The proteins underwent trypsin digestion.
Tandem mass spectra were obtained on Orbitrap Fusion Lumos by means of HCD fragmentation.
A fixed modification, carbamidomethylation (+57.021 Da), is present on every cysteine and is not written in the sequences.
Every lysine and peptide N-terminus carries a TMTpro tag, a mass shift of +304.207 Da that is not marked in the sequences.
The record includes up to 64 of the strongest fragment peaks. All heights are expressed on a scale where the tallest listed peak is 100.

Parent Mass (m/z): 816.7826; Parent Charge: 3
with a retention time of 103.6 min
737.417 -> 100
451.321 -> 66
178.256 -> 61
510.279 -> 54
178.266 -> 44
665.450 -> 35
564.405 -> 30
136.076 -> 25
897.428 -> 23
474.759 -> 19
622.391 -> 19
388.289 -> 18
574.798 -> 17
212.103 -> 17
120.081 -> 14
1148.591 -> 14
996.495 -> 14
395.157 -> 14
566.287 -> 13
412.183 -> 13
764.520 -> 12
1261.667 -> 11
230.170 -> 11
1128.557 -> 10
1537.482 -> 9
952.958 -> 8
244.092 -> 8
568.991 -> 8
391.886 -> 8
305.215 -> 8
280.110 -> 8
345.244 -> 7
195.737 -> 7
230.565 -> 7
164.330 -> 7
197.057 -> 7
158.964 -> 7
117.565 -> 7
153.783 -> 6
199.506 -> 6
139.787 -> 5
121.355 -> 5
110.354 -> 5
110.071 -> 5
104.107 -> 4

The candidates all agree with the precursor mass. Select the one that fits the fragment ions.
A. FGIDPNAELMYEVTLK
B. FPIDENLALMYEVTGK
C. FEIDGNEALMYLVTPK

The answer is FGIDPNAELMYEVTLK, option A. The number of matched b and y ions is 8 for A, 1 for B and 1 for C.

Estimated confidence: almost certain
Labelled peaks: b4 = 737.417 | y1 = 451.321 | y3 = 665.450 | y2 = 564.405 | Y immonium = 136.076 | b3 = 622.391 | int PN = 212.103 | F immonium = 120.081 | b8 = 1148.591 | int PNAE = 412.183 | y4 = 764.520 | b9 = 1261.667 | cleaved tag = 305.215